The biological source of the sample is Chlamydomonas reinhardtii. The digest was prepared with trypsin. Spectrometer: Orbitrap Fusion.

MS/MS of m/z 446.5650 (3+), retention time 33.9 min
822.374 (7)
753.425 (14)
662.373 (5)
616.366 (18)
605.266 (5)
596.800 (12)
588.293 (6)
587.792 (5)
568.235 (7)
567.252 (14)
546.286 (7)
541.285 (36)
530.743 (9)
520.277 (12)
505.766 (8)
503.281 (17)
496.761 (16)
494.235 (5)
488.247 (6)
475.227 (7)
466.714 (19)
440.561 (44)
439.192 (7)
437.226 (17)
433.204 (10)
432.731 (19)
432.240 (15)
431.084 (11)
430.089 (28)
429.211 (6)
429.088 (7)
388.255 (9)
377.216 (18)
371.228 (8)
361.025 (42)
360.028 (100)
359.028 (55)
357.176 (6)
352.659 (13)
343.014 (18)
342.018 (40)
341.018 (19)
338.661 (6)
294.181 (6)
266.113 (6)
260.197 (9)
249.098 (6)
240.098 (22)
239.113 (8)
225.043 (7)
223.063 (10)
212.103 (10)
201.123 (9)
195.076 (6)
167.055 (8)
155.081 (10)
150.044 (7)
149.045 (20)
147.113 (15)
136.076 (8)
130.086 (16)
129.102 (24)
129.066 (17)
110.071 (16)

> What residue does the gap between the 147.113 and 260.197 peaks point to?
gap=113.084; residue=leucine or isoleucine (L/I); residue mass=113.084

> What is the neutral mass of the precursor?
That works out to 1336.673 Da: (m/z − 1.00728) × 3.

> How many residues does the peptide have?
Residues: 11.

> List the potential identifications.
QQAEQHLDQLK 99%

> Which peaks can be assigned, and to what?
440.56 precursor-H2O+++, 541.29 y9++, 129.10 y1-H2O, 240.10 b2-NH3, 466.71 b8-H2O++, 432.73 y7-NH3++, 616.37 y5, 377.22 y6++, 503.28 y4, 496.76 y8-H2O++, 130.09 y1-NH3, 110.07 Imm-H, 147.11 y1, 432.24 y7-H2O++, 567.25 b5-H2O, 753.43 y6, 352.66 b6-H2O++, 596.80 y10-NH3++, 260.20 y2, 388.26 y3, 530.74 b9-H2O++, 505.77 y8++, 239.11 b2-H2O, 371.23 y3-NH3, 568.24 b5-NH3, 439.19 b4-H2O, 357.18 LDQ internal, 494.24 QHLD internal

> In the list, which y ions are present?
y1, y2, y3, y4, y5, y6, y8 and y9.